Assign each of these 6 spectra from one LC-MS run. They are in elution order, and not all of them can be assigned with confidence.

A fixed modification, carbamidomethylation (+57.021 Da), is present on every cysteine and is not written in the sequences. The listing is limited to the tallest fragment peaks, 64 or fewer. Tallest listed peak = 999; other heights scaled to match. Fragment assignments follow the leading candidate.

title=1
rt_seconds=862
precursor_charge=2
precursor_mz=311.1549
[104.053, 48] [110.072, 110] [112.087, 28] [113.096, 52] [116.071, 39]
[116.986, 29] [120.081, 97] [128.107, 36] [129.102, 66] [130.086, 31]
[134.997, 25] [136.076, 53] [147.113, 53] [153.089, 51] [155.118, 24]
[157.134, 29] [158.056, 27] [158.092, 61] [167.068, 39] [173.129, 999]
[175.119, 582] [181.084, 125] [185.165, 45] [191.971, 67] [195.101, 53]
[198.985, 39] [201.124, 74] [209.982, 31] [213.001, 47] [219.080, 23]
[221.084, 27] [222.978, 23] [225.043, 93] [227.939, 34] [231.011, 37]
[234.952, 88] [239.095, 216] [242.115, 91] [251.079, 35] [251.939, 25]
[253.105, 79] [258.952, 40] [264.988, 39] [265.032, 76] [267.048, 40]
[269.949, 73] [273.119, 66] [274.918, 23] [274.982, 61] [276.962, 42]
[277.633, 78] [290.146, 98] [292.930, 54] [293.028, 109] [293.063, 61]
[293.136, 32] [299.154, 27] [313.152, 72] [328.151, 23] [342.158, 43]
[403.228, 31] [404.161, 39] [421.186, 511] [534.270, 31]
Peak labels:
* 147.113 = y1 +K
* 403.228 = y5
* 534.270 = y6 +M
* 219.080 = b2 +SM
* 404.161 = b5 +GGA
* 129.102 = y1-H2O
* 130.086 = y1-NH3
* 201.124 = y2-NH3
* 104.053 = Imm-M
ID: SMGGAAK
Certainty: 45%
Could also be: none found

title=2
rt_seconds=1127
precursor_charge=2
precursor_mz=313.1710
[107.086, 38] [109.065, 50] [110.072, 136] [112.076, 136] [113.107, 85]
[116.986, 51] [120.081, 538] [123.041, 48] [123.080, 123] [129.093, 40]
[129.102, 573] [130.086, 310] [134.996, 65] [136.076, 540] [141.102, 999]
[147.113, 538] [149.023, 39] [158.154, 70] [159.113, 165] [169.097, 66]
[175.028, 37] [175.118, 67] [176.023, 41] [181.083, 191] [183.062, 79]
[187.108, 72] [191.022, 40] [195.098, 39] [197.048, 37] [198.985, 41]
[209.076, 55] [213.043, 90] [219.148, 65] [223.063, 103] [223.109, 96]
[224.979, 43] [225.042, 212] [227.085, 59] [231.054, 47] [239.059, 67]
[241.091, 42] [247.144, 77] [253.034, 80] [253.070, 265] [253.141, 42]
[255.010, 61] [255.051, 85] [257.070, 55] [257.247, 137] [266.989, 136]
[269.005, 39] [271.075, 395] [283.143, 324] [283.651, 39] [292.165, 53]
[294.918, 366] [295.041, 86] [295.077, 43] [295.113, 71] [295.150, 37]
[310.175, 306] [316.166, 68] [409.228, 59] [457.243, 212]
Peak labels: no assignments
ID: no confident match

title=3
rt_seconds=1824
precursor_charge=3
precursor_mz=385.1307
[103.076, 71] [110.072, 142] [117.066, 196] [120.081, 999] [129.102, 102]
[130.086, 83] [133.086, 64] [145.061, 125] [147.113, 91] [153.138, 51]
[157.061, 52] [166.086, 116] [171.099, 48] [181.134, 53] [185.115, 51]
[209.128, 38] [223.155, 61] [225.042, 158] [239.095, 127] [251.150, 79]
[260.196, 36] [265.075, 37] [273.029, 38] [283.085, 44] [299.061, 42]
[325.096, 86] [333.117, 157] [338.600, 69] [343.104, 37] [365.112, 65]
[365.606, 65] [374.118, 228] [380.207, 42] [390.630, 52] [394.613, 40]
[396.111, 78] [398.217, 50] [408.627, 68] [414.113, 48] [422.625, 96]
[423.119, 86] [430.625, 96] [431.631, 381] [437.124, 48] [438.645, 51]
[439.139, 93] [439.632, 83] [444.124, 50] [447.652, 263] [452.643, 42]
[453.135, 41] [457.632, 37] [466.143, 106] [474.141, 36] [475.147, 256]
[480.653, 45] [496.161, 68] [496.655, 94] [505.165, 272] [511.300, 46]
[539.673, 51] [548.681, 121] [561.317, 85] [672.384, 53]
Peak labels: no assignments
ID: no peptide assigned

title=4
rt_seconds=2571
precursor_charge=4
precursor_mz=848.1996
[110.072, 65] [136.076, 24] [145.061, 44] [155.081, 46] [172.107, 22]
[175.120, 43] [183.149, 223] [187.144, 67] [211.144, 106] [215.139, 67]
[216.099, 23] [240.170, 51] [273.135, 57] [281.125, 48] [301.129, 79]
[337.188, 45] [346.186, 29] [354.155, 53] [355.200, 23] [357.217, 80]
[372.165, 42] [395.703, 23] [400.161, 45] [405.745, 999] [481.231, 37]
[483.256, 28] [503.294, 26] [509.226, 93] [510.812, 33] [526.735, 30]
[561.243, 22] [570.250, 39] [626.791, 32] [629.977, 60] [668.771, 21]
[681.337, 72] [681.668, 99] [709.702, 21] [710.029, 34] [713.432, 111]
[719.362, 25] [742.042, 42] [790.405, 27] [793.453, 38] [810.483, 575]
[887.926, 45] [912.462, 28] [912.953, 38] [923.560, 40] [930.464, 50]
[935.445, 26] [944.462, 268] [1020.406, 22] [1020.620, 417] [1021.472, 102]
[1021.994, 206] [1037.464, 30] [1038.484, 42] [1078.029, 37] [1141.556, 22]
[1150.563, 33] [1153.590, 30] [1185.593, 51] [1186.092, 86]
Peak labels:
* 175.120 = y1 +R
* 503.294 = y4 +QTV
* 713.432 = y6 +PI
* 357.217 = y6^2+
* 810.483 = y7 +P
* 405.745 = y7^2+
* 923.560 = y8 +L
* 1020.620 = y9 +P
* 510.812 = y9^2+
* 301.129 = b2 +HY
* 372.165 = b3 +A
* 509.226 = b4 +H
* 719.362 = b6 +PI
* 790.405 = b7 +A
* 395.703 = b7^2+
* 526.735 = b9^2+ +M(+15.99)D
* 570.250 = b10^2+ +S
* 626.791 = b11^2+ +L
* 887.926 = b17^2+
* 944.462 = b18^2+ +L
* 629.977 = b18^3+
* 681.337 = b20^3+ +PG
* 1078.029 = b21^2+ +I
* 1185.593 = b24^2+ +SGA
* 793.453 = y7-NH3
* 354.155 = b3-H2O
* 561.243 = b10-H2O^2+
* 273.135 = a2
* 481.231 = a4
* 145.061 = int SG
* 155.081 = int PG
* 183.149 = int PI-CO
* 187.144 = int LT-CO
* 211.144 = int PI
* 215.139 = int LT
* 216.099 = int SGA
* 355.200 = int PGIS
* 483.256 = int PGISGA
* 110.072 = Imm-H
* 136.076 = Imm-Y
* 681.668 = b20^3+ M+1
* 1186.092 = b24^2+ M+1
ID: HYAHPIAM(+15.99)DSLLTGHGGLPGISGAPLPPIQTVR
Certainty: 99%
Could also be: none found
Modified residues: oxidation on M8; Elemental formula: C152H241N43O43S; Protein match: Alpha-2-macroglobulin isoform X1 (LOC106612536, A0ABM3FAW8)

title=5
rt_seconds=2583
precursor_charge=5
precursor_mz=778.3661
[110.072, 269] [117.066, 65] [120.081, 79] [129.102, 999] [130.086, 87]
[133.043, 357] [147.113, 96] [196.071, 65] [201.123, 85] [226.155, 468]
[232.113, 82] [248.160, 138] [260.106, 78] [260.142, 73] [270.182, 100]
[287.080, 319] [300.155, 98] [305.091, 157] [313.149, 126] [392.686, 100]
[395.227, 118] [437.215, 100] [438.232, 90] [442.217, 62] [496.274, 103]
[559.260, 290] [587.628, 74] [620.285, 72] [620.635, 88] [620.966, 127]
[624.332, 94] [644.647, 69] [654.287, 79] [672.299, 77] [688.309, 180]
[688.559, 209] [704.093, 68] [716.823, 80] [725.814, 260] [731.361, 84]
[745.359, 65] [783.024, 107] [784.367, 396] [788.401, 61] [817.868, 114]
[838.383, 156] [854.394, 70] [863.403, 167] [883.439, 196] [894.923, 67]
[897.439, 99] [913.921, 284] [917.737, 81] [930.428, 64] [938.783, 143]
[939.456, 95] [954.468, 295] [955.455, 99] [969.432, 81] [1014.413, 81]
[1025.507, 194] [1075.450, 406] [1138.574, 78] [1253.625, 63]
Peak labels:
* 147.113 = y1 +K
* 248.160 = y2 +T
* 395.227 = y3 +F
* 496.274 = y4 +T
* 624.332 = y5 +Q
* 784.367 = y6 +C
* 392.686 = y6^2+
* 883.439 = y7 +V
* 442.217 = y7^2+
* 954.468 = y8 +A
* 1025.507 = y9 +A
* 1138.574 = y10 +I
* 1253.625 = y11 +D
* 731.361 = y13^2+ +HA
* 863.403 = y23^3+
* 305.091 = b3 +GSC
* 1075.450 = b10
* 129.102 = y1-H2O
* 130.086 = y1-NH3
* 287.080 = b3-H2O
* 117.066 = a2
* 300.155 = int VEA
* 437.215 = int DIHA
* 438.232 = int KPDP
* 110.072 = Imm-H
* 120.081 = Imm-F
* 133.043 = Imm-C(cam)
ID: GSCVEAMKPDPKPDGLSEHYDIHADIAAVCQTFTK
Certainty: 90%
Could also be: none found
Modified residues: only the fixed ones; Elemental formula: C167H259N45O56S3; Protein match: Albumin 1 (alb1, P21848)

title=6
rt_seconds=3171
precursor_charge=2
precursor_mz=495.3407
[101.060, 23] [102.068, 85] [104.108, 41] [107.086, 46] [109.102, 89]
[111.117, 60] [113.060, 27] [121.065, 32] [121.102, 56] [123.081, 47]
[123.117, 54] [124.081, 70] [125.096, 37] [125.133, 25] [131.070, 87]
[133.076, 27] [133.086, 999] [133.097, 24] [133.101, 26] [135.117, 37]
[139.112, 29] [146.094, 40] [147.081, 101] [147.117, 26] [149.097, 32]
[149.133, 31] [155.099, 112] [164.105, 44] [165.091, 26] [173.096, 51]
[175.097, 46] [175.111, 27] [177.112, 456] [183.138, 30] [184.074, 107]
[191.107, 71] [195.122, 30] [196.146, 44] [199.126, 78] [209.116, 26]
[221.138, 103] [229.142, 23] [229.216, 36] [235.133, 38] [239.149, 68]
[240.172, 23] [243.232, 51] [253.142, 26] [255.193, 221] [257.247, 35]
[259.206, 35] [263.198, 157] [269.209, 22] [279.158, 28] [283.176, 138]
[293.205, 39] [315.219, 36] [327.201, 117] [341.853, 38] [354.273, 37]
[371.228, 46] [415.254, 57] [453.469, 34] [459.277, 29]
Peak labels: no assignments
ID: unknown

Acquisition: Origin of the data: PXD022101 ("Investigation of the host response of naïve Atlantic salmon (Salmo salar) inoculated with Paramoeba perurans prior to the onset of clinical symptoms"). The sample material stems from Salmo salar. The protease used was trypsin. Acquisition details: instrument Q Exactive, fragmentation HCD.